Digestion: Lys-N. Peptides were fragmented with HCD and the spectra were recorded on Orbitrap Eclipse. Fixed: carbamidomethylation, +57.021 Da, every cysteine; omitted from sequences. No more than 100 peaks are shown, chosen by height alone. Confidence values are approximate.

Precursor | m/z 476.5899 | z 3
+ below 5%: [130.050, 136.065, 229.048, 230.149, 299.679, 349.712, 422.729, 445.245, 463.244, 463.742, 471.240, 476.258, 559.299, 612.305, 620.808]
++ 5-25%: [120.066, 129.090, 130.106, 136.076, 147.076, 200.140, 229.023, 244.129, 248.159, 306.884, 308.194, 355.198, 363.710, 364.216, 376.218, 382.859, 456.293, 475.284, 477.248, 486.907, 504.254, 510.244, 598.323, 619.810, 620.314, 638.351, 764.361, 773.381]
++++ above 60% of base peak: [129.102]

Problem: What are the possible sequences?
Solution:
- KTKEGVM[Oxidation]YVGAKT - 99%

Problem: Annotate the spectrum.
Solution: immonium Y 136.076, y1 120.066, y4 376.218, b7-NH3 773.381, y2 248.159, y6 638.351, b2 230.149, y9 2+ 471.240

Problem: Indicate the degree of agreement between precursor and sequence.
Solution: By calculation the m/z is 476.5903, which means an error of -0.8 ppm.

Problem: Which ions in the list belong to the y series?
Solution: y1, y2, y4, y6 and y9.